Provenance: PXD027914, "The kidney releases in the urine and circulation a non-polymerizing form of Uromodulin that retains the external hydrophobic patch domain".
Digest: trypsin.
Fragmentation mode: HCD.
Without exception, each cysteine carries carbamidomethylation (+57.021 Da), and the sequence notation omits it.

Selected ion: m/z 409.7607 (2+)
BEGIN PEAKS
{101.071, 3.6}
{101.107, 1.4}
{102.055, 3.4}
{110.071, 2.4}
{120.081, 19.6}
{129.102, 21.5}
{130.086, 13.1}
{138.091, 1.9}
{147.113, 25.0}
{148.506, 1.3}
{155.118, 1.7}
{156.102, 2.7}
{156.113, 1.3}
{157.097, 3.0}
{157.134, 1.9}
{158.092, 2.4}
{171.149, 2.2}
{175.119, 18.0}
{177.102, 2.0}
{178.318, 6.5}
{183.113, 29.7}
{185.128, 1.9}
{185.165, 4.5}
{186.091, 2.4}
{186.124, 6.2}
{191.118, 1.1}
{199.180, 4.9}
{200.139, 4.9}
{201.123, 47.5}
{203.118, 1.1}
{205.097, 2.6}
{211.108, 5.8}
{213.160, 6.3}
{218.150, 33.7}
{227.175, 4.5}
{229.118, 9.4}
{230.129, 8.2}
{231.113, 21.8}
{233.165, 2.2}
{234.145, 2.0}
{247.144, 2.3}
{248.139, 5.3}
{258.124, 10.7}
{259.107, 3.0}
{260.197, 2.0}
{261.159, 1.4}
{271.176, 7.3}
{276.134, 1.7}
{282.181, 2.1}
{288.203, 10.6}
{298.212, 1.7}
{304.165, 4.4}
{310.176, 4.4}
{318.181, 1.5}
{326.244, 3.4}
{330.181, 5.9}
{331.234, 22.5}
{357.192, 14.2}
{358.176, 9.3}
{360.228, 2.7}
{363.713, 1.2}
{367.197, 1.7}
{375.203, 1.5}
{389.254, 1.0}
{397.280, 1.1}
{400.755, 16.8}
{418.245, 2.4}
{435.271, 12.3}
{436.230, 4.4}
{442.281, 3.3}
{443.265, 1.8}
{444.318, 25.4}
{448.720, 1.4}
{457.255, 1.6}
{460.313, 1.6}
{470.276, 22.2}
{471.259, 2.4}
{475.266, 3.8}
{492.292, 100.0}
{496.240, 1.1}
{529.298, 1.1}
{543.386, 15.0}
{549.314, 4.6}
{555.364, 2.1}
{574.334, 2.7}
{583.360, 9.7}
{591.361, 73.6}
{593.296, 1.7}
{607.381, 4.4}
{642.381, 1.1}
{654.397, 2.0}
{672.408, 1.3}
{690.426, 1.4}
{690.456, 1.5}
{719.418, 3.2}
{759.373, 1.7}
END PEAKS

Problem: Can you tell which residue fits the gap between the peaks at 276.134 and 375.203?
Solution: That is a gap of 99.069, so it matches valine (V) (residue mass 99.068).

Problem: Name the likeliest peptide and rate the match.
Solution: QFVLLAK (prob. 0.99)

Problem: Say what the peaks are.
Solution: 101.07: a_1; 101.11: imm. K; 120.08: imm. F; 129.10: y_1-H2O; 130.09: y_1-NH3; 147.11: y_1; 200.14: y_2-H2O; 201.12: y_2-NH3; 218.15: y_2; 248.14: a_2; 258.12: b_2-H2O; 259.11: b_2-NH3; 276.13: b_2; 298.21: internal LLA; 326.24: internal VLL; 331.23: y_3; 357.19: b_3-H2O; 358.18: b_3-NH3; 360.23: internal FVL; 375.20: b_3; 397.28: internal VLLA; 400.76: prec-H2O++; 444.32: y_4; 470.28: b_4-H2O; 471.26: b_4-NH3; 543.39: y_5; 583.36: b_5-H2O; 654.40: b_6-H2O; 672.41: b_6; 690.46: y_6

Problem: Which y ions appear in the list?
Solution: y1, y2, y3, y4, y5 and y6.